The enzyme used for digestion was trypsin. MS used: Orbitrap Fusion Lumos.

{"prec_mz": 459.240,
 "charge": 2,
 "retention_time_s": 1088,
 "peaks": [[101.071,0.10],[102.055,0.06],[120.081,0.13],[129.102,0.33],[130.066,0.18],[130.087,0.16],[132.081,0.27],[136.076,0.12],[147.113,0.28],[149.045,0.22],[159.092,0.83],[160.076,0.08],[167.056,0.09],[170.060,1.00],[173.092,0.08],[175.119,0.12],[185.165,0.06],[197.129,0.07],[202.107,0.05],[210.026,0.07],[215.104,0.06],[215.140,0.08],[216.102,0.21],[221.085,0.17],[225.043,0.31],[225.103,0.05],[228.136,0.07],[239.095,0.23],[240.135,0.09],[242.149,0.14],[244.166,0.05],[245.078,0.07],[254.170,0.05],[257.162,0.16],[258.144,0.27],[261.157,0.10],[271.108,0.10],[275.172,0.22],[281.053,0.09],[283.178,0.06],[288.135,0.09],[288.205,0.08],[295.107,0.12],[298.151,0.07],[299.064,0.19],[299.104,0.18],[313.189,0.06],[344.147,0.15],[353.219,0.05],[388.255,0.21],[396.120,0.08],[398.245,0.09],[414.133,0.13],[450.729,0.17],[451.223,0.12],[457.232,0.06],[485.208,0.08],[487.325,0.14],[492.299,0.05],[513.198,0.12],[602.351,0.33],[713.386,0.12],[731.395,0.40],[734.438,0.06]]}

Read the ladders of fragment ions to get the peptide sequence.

With a charge of 2+, the precursor at m/z 459.240 amounts to 916.465 Da as a neutral molecule.

y ladder as read from the C-terminus, with water plus a proton (19.018) as the base:
y1 147.113: +128.095 = K
y2 275.172: +128.059 = Q
y3 388.255: +113.083 = L/I
y4 487.325: +99.070 = V
y5 602.351: +115.026 = D
y6 731.395: +129.044 = E
The gap from the last y ion to the whole peptide (MH+) is 186.08, which corresponds to W

WEDVLQK, calculated mass 916.465 Da, is the peptide that was matched. The steps do not tell L from I, so the letters chosen there are not shown by the ladders.

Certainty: near certain
Annotated peaks: Imm-W = 159.092 | y6 = 731.395 | y5 = 602.351 | y1-18 = 129.102 | y1 = 147.113 | y2-17 = 258.144 | y2 = 275.172 | y3 = 388.255 | parent-17^2 = 450.729 | y2-18 = 257.162 | y1-17 = 130.087 | int. EDV = 344.147 | y4 = 487.325 | y6-18 = 713.386 | Imm-Q = 101.071 | a2 = 288.135 | Imm-E = 102.055 | int. EDVL = 457.232 | y4^2 = 244.166